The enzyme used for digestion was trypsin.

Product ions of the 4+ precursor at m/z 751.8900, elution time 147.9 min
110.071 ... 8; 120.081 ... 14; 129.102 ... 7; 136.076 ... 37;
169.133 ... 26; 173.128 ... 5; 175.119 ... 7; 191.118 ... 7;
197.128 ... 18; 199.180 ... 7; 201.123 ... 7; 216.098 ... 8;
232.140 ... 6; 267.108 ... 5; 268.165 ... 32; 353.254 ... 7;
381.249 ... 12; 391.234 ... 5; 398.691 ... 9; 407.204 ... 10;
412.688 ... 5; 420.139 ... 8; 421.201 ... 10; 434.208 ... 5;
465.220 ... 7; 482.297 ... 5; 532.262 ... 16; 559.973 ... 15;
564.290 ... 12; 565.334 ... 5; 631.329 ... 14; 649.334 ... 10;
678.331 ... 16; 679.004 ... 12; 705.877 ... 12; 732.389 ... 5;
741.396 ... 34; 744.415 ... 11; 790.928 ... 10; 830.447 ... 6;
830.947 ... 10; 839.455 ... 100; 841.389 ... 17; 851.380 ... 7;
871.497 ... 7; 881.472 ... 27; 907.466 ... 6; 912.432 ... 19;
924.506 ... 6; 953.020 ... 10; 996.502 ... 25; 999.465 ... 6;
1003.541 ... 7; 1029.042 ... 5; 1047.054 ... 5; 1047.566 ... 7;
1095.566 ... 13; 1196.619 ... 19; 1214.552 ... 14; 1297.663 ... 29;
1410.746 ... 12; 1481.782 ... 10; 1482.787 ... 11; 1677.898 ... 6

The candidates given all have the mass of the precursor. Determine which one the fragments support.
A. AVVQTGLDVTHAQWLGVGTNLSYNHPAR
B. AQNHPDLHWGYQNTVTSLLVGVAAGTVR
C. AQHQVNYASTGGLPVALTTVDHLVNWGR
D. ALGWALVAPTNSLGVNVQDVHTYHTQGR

Answer: C, AQHQVNYASTGGLPVALTTVDHLVNWGR.

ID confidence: very high, 99%
What each peak is: 175.119 y1; 232.140 y2; 532.262 y4; 631.329 y5; 744.415 y6; 881.472 y7; 996.502 y8; 1095.566 y9; 1196.619 y10; 1297.663 y11; 649.334 y11++; 1410.746 y12; 705.877 y12++; 1481.782 y13; 741.396 y13++; 790.928 y14++; 1677.898 y15; 839.455 y15++; 559.973 y15+++; 924.506 y17++; 953.020 y18++; 1003.541 y19++; 1047.054 y20++; 465.220 b4; 564.290 b5; 678.331 b6; 841.389 b7; 421.201 b7++; 912.432 b8; 999.465 b9; 1214.552 b12; 732.389 y13-H2O++; 830.447 y15-H2O++; 830.947 y15-NH3++; 412.688 b7-NH3++; 169.133 internal PV-CO; 173.128 internal TV-CO; 197.128 internal PV; 201.123 internal TV; 216.098 internal TGG; 268.165 internal GLP; 381.249 internal LPVA; 482.297 internal PVALT; 110.071 immonium H; 136.076 immonium Y; 1482.787 y13 M+1